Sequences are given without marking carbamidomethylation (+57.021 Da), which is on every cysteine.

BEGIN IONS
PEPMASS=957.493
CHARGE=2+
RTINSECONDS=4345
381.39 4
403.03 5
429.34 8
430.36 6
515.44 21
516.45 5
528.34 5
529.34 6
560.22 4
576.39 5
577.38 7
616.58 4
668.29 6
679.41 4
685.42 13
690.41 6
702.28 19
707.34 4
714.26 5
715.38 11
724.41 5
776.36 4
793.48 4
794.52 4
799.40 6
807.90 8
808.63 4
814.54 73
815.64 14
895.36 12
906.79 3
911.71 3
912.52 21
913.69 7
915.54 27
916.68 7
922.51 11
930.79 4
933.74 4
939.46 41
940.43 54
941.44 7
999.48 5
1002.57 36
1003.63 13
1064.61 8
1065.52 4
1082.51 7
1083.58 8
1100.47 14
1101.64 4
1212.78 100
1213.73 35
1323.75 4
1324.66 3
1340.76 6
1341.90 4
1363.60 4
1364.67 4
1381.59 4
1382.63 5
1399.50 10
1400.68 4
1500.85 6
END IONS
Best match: IWNCQPISTPTTPTGIK
Certainty: 0.99
Lower-ranked matches: -
Modifications: only the fixed ones | Molecular formula: C85H136N22O26S | Share of listed intensity explained: 67% | Backbone bonds with an ion: 10 of 16 | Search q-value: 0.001 | Protein: Sigma-like sequence protein 1, mitochondrial (SLS1, P42900) | Protein positions: 157-173 | Neutral mass: 1912.971 Da
Identified fragments: 515.44 y5; 516.45 y5+i; 616.58 y6; 685.42 b5-NH3; 702.28 b5; 799.40 b6; 807.90 y15²⁺; 814.54 y8; 815.64 y8+i; 895.36 b7-NH3; 912.52 b7; 913.69 b7+i; 915.54 y9; 916.68 y9+i; 999.48 b8; 1002.57 y10; 1003.63 y10+i; 1082.51 b9-H2O; 1083.58 b9-NH3; 1100.47 b9; 1101.64 b9+i; 1212.78 y12; 1213.73 y12+i; 1323.75 y13-NH3; 1324.66 y13-NH3+i; 1340.76 y13; 1341.90 y13+i; 1381.59 b12-H2O; 1382.63 b12-NH3; 1399.50 b12; 1400.68 b12+i; 1500.85 y14

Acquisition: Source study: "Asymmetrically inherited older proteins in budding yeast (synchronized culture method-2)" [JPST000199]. Organism of origin: Saccharomyces cerevisiae. The sample: run type: fraction series; material: mother cells; time: one synchronized cell cycle from virgin G1 cells; fraction: 23. Protease used: trypsin. Mass spectrometer: LTQ Orbitrap. Fragment masses are of low resolution, good to about 0.5 m/z.